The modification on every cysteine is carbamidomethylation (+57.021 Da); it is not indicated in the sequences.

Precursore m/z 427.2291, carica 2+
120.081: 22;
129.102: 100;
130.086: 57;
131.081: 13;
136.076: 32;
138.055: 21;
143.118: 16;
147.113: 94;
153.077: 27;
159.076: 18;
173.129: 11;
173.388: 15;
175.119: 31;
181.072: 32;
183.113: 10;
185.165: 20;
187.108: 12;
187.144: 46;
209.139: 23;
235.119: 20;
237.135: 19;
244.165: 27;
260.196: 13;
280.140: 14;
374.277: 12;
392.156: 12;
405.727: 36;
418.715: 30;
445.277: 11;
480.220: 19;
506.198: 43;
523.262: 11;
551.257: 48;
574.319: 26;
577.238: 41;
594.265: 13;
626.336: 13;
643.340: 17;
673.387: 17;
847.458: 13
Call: [Carbamyl]-HVENALK, probability 90%
Modifications: carbamylation on the N-terminus
Chemical formula: C36H60N12O12
Monoisotopic mass: 852.4454 Da
Bond coverage: 5 of 6
Order not fixed by the main ion series: N4-A5
Fragment matches: y1 +K 147.113, y2 +L 260.196, y4 +NA 445.277, y5 +E 574.319, y6 +V 673.387, b1 +[Carbamyl]-H 181.072, b2 +V 280.140, b5 +ENA 594.265, y1-H2O 129.102, y1-NH3 130.086, b4-NH3 506.198, b5-NH3 577.238, a1 153.077, precursor-NH3++ 418.715

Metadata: Label-free metaproteomics of stool microbes from healthy volunteers and ulcerative colitis patients, run in parallel with 16S rRNA sequencing, to find proteins differing between the groups. A subset of samples was also enriched with a biotinylated fluorophosphonate probe to profile active serine hydrolases. The sample: organism: human gut microbiota; material: fecal microbes (stool). Enzyme: trypsin. Fragmentation by HCD; spectra measured on Orbitrap Fusion.